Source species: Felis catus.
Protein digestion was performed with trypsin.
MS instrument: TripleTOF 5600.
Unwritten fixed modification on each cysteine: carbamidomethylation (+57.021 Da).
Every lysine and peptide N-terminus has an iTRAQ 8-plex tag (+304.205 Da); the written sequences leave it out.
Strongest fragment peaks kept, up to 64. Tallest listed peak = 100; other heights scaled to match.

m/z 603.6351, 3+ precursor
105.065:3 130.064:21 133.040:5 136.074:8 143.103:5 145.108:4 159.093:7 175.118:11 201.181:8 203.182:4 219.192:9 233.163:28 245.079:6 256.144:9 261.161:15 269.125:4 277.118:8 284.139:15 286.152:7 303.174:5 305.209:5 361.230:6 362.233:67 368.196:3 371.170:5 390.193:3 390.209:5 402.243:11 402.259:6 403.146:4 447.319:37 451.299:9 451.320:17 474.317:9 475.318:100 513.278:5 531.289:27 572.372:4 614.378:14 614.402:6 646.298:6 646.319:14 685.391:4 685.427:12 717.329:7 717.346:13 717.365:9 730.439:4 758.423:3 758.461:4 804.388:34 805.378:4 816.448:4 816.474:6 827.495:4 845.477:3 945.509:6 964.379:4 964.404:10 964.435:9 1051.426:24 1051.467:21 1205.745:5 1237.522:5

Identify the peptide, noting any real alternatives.
GLPWSCSADEVQR (confident)

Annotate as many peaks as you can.
175.118 is y1; 303.174 is y2; 402.243 is y3; 531.289 is y4; 646.319 is y5; 717.346 is y6; 804.388 is y7; 964.404 is y8; 1051.467 is y9; 1237.522 is y10; 362.233 is b1; 475.318 is b2; 572.372 is b3; 758.461 is b4; 845.477 is b5; 286.152 is y2-NH3; 513.278 is y4-H2O; 447.319 is a2; 256.144 is int. PW-CO; 284.139 is int. PW; 371.170 is int. PWS; 403.146 is int. SADE; 159.093 is imm. W; 305.209 is whole tag

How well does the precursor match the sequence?
+0.3 ppm, based on a calculated m/z of 603.6349.